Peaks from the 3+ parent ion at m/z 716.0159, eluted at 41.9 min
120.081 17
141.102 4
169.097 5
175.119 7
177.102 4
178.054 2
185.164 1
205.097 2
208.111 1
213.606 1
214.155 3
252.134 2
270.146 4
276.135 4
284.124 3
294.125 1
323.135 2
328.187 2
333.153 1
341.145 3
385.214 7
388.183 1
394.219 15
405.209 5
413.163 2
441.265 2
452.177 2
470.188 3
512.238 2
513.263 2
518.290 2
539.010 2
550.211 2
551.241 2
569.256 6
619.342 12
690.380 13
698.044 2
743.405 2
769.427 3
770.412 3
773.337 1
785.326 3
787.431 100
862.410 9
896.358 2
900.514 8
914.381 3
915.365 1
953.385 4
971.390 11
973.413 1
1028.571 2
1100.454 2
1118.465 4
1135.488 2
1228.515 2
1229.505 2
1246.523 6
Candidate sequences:
1. GPGEEVSEEGFQIPATITER (prob. 99%)
Modifications: none | Intensity explained: 88% | Cleavages seen: 14 of 19 | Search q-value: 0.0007 | From protein: Serine/threonine-protein kinase DCLK1 (DCLK1, O15075) | Observed mass: 2145.026 Da | Order not shown by the fragments: G1-E4, S7-E8, T18-E19
Explained peaks:
120.081 17 Imm-F
141.102 4 internal PA-CO
169.097 5 internal PA
175.119 7 y1
177.102 4 internal GF-CO
178.054 2 ?
185.164 1 ?
205.097 2 internal GF
208.111 1 ?
213.606 1 ?
214.155 3 ?
252.134 2 internal PAT-H2O
270.146 4 internal PAT
276.135 4 internal FQ
284.124 3 internal PGE
294.125 1 ?
323.135 2 b4-H2O
328.187 2 ?
333.153 1 internal GFQ
341.145 3 b4
385.214 7 y7-H2O²⁺
388.183 1 y3-NH3
394.219 15 y7²⁺
405.209 5 y3
413.163 2 ?
441.265 2 ?
452.177 2 b5-H2O
470.188 3 b5
512.238 2 internal PGEEV
513.263 2 ?
518.290 2 y4
539.010 2 ?
550.211 2 ?
551.241 2 b6-H2O
569.256 6 b6
619.342 12 y5
690.380 13 y6
698.044 2 ?
743.405 2 ?
769.427 3 y7-H2O
770.412 3 y7-NH3
773.337 1 ?
785.326 3 b8
787.431 100 y7
862.410 9 ?
896.358 2 b9-H2O
900.514 8 y8
914.381 3 b9
915.365 1 ?
953.385 4 b10-H2O
971.390 11 b10
973.413 1 ?
1028.571 2 y9
1100.454 2 b11-H2O
1118.465 4 b11
1135.488 2 ?
1228.515 2 b12-H2O
1229.505 2 b12-NH3
1246.523 6 b12

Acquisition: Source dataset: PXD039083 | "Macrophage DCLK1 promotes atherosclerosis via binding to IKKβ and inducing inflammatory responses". Sample from Homo sapiens. Conditions of this sample: strain: HEK293T; material: cell lysate immunoprecipitate; genotype: Flag-DCLK1 overexpression; extract: co-immunoprecipitation. Protease used: trypsin. Peptides were fragmented with HCD and the spectra were recorded on Q Exactive Plus.